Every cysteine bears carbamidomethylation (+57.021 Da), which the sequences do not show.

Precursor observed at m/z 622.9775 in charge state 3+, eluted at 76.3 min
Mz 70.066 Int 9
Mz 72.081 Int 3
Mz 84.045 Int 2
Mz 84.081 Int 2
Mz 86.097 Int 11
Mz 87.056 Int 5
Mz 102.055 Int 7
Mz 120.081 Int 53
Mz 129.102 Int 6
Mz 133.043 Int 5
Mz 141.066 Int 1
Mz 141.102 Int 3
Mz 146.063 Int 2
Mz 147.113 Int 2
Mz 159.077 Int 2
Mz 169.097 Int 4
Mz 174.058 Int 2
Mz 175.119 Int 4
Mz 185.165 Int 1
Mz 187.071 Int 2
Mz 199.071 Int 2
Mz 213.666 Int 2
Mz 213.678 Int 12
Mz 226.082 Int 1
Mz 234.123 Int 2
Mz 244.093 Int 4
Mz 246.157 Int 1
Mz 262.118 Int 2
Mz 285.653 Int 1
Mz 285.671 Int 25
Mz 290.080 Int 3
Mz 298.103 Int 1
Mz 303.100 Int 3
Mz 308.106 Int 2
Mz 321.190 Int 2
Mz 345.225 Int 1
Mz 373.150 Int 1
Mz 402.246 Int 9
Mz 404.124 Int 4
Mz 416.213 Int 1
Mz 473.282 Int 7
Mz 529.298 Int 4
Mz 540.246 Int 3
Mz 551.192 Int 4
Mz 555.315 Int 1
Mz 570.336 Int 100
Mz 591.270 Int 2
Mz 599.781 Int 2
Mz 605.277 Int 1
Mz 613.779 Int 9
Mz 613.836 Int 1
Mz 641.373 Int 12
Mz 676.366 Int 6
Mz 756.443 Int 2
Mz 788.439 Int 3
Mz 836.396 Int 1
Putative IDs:
1) KGTELFCENFAPAGVAR: very high
Precursor error: +0.7 ppm
Bond coverage: 12 of 16
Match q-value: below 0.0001
Protein: Chlorophyll synthesis pathway protein BchC (CNAG_01558, J9VU15)
Position in protein: 101-117
Protein's organism: Cryptococcus neoformans
Fragment annotation:
70.066 P immonium
72.081 V immonium
84.045 E-H2O immonium
84.081 K-NH3 immonium
86.097 L/I immonium
87.056 N immonium
102.055 E immonium
120.081 F immonium
133.043 C(cam) immonium
141.066 GT-H2O internal
159.077 GT internal
169.097 b2-NH3
175.119 y1
226.082 EN-H2O internal
234.123 NF-CO internal
244.093 EN internal
246.157 y2
262.118 NF internal
285.671 y6^2+
290.080 CE internal
308.106 FC internal
321.190 y7^2+
345.225 y3
402.246 y4
404.124 CEN internal
416.213 b4
473.282 y5
529.298 b5
540.246 b9^2+
551.192 FCEN internal
570.336 y6
613.779 b10^2+
641.373 y7
676.366 b6
788.439 y8
836.396 b7

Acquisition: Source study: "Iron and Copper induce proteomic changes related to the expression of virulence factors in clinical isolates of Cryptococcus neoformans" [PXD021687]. Taxonomy: Cryptococcus neoformans VNI. The peptides result from digestion with trypsin. MS/MS acquired on Q Exactive HF.